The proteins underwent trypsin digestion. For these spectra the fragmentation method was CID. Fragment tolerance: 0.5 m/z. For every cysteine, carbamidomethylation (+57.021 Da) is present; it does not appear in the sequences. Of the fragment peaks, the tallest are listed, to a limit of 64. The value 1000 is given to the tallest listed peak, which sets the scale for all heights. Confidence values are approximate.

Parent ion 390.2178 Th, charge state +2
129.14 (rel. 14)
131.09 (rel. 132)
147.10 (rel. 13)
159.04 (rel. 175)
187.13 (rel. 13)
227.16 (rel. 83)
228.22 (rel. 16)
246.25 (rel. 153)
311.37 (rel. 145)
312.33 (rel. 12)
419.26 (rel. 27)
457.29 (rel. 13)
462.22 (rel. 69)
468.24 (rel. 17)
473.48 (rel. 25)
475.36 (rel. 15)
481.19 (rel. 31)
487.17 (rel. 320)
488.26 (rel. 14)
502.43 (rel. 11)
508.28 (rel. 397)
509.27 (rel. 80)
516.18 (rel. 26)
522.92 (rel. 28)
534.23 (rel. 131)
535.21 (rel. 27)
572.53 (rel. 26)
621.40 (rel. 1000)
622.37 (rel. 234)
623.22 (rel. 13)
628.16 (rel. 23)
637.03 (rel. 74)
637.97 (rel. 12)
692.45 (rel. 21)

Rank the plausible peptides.
SALFDVK
Posterior probability: 0.99
Lower-ranked matches: none found

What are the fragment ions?
131.09 = a2; 147.10 = y1; 159.04 = b2; 246.25 = y2; 311.37 = y5^2+; 419.26 = b4; 508.28 = y4; 509.27 = y4 13C; 516.18 = b5-18; 534.23 = b5; 535.21 = b5 13C; 621.40 = y5; 622.37 = y5 13C; 692.45 = y6